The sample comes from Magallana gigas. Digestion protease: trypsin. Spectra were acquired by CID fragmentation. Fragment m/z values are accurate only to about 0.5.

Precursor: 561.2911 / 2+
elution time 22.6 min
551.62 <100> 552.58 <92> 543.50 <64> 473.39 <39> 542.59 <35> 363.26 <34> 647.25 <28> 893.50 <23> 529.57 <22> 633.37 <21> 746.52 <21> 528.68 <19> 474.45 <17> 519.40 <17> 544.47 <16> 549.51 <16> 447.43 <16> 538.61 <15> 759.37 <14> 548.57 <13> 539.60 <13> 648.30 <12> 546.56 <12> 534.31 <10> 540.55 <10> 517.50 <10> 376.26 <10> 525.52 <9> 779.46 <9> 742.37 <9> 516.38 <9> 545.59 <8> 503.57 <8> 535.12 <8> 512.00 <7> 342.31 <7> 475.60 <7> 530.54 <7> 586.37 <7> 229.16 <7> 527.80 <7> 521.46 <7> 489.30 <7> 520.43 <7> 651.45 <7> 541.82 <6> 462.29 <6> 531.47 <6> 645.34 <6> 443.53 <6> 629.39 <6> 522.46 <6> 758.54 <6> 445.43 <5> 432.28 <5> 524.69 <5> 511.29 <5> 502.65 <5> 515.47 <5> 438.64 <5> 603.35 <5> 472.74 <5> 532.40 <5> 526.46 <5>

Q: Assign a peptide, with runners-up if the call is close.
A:
1. VEM[Oxidation]LNGVSTR: 90%

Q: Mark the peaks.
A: 363.26 is y(3), 462.29 is y(4), 519.40 is y(5), 633.37 is y(6), 746.52 is y(7), 893.50 is y(8), 447.43 is y(8)^2+, 229.16 is b(2), 376.26 is b(3), 489.30 is b(4), 603.35 is b(5), 759.37 is b(7), 586.37 is b(5)-NH3, 742.37 is b(7)-NH3, 520.43 is y(5) M+1

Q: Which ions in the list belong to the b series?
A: b2, b3, b4, b5 and b7.

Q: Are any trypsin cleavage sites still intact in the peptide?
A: None.

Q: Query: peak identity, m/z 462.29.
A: m/z 462.29 represents y(4), namely the last 4 residues (VSTR), charge 1+.